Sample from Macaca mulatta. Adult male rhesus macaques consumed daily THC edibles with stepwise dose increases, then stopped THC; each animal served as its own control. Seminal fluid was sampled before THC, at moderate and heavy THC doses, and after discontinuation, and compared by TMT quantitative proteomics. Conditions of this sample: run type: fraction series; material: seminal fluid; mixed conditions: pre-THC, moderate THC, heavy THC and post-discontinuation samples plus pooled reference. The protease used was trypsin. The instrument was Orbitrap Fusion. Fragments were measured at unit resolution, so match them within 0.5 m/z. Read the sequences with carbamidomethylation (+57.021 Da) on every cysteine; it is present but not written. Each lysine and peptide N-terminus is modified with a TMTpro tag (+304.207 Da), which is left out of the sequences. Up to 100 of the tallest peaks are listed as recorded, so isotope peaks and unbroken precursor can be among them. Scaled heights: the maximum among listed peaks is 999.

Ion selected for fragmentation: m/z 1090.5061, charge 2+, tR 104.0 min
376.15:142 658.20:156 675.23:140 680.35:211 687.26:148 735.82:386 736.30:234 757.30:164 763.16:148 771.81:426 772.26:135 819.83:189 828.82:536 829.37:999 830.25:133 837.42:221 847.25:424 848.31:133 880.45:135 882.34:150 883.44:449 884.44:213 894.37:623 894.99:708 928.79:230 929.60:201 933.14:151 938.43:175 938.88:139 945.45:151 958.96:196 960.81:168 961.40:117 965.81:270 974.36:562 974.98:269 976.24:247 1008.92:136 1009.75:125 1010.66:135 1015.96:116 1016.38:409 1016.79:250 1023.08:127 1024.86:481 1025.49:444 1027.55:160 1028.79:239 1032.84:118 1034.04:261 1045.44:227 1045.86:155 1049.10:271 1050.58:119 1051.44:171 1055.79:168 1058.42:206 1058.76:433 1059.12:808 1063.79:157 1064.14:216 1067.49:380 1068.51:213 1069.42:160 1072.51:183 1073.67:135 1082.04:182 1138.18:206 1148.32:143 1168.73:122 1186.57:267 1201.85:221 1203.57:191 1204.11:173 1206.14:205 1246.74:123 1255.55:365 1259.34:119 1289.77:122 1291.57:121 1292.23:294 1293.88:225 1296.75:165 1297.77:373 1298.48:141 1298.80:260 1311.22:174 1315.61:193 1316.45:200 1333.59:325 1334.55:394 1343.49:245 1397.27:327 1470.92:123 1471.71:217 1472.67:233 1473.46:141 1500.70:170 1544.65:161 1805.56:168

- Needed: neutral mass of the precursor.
  Take the m/z, subtract 1.00728, multiply what remains by 2, and you get 2178.998 Da.

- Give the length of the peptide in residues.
  16 residues.

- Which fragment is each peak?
  847.25	y7
1343.49	y11
1472.67	y12 +E
772.26	y13++ +A
829.37	y14++ +N
376.15	b1 +A
837.42	b5
938.43	b6 +T
1186.57	b8 +FT
1333.59	b9 +F
735.82	b10++ +H
828.82	b12++ +AD
894.37	b13++ +M
974.36	b14++ +C
1024.86	b15++ +T
1067.49	b7-H2O
1315.61	b9-H2O
680.35	a4
848.31	y7 isotope

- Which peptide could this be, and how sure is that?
  - AFNAETFTFHADMCTL - confident

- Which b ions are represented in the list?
  b1, b5, b6, b8, b9, b10, b12, b13, b14 and b15.

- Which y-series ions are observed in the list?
  y7, y11, y12, y13 and y14.

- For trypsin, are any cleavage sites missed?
  None.